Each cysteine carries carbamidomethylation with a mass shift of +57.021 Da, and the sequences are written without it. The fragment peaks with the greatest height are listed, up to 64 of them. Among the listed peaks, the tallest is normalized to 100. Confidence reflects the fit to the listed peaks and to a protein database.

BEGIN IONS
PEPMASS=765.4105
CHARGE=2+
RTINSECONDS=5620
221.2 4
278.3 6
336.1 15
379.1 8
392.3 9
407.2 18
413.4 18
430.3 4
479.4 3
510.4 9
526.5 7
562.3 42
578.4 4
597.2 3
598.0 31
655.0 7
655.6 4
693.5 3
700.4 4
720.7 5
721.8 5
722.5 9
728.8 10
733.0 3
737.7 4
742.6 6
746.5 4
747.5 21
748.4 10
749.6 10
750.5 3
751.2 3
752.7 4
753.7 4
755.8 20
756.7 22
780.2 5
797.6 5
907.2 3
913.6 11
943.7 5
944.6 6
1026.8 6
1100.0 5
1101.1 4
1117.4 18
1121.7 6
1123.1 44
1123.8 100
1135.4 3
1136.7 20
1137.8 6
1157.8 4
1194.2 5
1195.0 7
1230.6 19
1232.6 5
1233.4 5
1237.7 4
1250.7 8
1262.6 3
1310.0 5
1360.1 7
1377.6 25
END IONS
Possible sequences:
#1 GYDAPLCNLILFK(+6.02) (confident)
Molecular formula: C65[13C]6H110N16O19S | Calculated monoisotopic mass: 1528.8055 Da | Explained intensity: 52% | Protein: Long-chain-fatty-acid--CoA ligase 4 (Acsl4, Q9QUJ7) | Residues: 414-426 | Order not shown by the fragments: G1-Y2, N8-L9
Peak assignments: 221.2: b2 | 336.1: b3 | 379.1: a4 | 407.2: b4 | 413.4: y3 | 526.5: y4 | 562.3: y9++ | 598.0: y10++ | 655.6: y11++ | 753.7: y6 | 756.7: precursor-H2O++ | 913.6: y7 | 1026.8: y8 | 1117.4: b10 | 1123.8: y9 | 1230.6: b11 | 1310.0: y11 | 1377.6: b12

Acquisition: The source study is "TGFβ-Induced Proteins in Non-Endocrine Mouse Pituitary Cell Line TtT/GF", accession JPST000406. In terms of species, the sample is from Mus musculus. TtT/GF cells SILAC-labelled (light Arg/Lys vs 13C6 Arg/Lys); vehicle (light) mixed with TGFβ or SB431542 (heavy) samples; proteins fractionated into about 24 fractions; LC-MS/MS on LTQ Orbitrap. Experimental condition: strain: TtT/GF; material: cultured cells; silac mix: vehicle (light) and SB431542 TGFβ receptor I inhibitor (heavy); fraction: fraction 20. enzyme=trypsin. MS used: LTQ Orbitrap. Expect fragment mass errors of up to 0.5 m/z.